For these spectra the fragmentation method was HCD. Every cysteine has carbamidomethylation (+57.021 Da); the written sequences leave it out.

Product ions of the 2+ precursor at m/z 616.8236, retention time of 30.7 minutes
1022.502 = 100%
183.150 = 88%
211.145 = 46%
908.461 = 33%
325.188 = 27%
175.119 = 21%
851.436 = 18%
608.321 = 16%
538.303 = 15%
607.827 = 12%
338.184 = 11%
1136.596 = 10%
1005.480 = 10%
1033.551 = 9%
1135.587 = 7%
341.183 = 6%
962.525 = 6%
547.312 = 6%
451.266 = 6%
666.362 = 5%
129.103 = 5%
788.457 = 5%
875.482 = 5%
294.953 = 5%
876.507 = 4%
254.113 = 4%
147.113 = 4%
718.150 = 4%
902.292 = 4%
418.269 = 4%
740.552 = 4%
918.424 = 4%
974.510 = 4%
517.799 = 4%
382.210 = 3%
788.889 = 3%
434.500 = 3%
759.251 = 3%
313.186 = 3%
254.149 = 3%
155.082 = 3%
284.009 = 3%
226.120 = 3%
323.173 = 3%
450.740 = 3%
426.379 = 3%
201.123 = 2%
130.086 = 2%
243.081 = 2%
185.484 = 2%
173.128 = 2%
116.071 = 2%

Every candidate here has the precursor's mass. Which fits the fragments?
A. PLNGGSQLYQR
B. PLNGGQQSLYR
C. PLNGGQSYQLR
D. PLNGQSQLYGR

Chosen: B (PLNGGQQSLYR). Match counts for b and y ions: 8 for A, 12 for B, 9 for C and 8 for D.

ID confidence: almost certain
Ions assigned: 173.128 -> int. SL-28, 175.119 -> y1, 183.150 -> a2, 201.123 -> int. SL, 211.145 -> b2, 325.188 -> b3, 338.184 -> y2, 382.210 -> b4, 451.266 -> y3, 538.303 -> y4, 607.827 -> prec-18^2+, 666.362 -> y5, 851.436 -> y7, 908.461 -> y8, 1005.480 -> y9-17, 1022.502 -> y9, 1135.587 -> y10